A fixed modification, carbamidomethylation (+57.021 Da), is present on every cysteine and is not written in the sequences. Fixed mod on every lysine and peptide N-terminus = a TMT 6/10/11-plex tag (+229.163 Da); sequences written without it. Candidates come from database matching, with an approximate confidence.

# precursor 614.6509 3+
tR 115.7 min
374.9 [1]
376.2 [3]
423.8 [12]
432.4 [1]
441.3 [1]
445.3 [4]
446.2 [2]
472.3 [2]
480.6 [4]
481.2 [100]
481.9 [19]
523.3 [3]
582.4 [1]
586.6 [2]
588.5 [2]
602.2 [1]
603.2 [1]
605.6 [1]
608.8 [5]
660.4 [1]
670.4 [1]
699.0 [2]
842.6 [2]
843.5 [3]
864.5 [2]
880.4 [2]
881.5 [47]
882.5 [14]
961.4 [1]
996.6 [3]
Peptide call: TDREDDPNFFK
Probability correct: 0.99
Mods: only the fixed ones
Elemental formula: C76[13C]8H126N18[15N]2O26
Theoretical neutral mass: 1840.9361 Da
Backbone bonds with an ion: 4 of 10
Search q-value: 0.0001
From protein: Glutamate dehydrogenase 1, mitochondrial (Glud1, P10860)
Residues: 58-68
Taxon: Rattus norvegicus
Fragment matches: 376.2 y1; 423.8 b5 2+; 472.3 b6-H2O 2+; 481.2 b6 2+; 523.3 y2; 608.8 parent-H2O 3+; 881.5 y5; 882.5 y5 isotope; 961.4 b6; 996.6 y6

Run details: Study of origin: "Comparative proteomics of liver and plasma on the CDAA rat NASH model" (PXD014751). Sample organism: Rattus norvegicus. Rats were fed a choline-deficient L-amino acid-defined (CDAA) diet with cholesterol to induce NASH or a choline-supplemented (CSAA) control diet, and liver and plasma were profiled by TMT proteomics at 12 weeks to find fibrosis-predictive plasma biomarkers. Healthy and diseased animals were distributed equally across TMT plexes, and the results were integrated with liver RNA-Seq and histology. Sample conditions: strain: Han Wistar (RjHan:WI); time: 12 weeks on diet; diet: CDAA and CSAA animals mixed in one TMT plex. The peptides result from digestion with trypsin. Data were collected with CID fragmentation on Orbitrap Fusion Lumos. Low-resolution MS/MS; allow 0.5 m/z on fragment masses.